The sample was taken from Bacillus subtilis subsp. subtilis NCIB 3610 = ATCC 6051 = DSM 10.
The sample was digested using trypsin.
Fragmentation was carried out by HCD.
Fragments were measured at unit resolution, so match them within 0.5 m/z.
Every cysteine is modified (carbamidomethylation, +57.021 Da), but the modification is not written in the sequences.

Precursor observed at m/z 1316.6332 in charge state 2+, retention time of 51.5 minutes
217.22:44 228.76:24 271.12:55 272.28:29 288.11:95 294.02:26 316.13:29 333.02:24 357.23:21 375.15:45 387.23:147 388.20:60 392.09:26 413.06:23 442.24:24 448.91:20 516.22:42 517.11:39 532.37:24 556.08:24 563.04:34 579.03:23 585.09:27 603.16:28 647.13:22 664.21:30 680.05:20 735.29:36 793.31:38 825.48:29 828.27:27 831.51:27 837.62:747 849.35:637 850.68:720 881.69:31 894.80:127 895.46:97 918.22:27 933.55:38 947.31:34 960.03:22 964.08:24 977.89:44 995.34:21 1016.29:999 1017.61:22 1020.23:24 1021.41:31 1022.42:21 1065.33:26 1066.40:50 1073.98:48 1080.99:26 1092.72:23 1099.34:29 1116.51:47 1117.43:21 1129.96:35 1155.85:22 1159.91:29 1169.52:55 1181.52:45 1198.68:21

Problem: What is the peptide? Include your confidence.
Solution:
- SEASIDLEDRGYQFGDGIYEVIR [99%]

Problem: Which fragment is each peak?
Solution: 288.11 -> b3 or y2, 375.15 -> b4, 387.23 -> y3, 516.22 -> y4, 603.16 -> b6, 831.51 -> y7-H2O, 849.35 -> y7, 894.80 -> y15 2+, 1116.51 -> b10, 1117.43 -> b10 isotope